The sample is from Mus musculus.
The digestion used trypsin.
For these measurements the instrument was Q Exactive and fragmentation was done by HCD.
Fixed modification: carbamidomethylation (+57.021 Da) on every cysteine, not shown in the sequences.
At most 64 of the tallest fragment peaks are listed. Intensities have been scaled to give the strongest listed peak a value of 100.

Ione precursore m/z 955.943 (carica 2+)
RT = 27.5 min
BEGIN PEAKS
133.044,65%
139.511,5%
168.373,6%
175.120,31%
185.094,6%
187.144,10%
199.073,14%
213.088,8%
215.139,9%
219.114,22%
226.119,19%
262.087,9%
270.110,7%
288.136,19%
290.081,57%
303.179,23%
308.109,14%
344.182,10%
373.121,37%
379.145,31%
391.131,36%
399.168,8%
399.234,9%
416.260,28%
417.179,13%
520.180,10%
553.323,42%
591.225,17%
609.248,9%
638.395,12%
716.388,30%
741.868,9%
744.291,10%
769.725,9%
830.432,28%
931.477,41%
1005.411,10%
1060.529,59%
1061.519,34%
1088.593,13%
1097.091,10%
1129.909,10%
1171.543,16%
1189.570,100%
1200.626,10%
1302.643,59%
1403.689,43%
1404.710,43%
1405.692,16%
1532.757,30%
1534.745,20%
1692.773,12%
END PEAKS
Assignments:
ion	m/z
imm(C(cam))	133.044
y(1)	175.120
int(TL-CO)	187.144
int(TL)	215.139
b(2)	219.114
int(CE-CO)	262.087
int(CE)	290.081
y(2)	303.179
int(FC)	308.109
int(ETL)	344.182
int(CET-H2O)	373.121
b(3)	379.145
int(CET)	391.131
y(3)-NH3	399.234
y(3)	416.260
y(4)	553.323
b(5)-H2O	591.225
y(5)	716.388
y(6)	830.432
y(7)	931.477
y(8)	1060.529
y(9)	1189.570
y(10)	1302.643
y(11)	1403.689
y(13)	1692.773
Peptide: AFCETLEETNYHLQR, probability 99%
Elemental formula: C82H123N23O28S | Calculated mass: 1909.8629 Da | Backbone bonds with an ion: 13 of 14 | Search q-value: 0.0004 | Protein's organism: Mus musculus | Precursor neutral mass: 1909.871 Da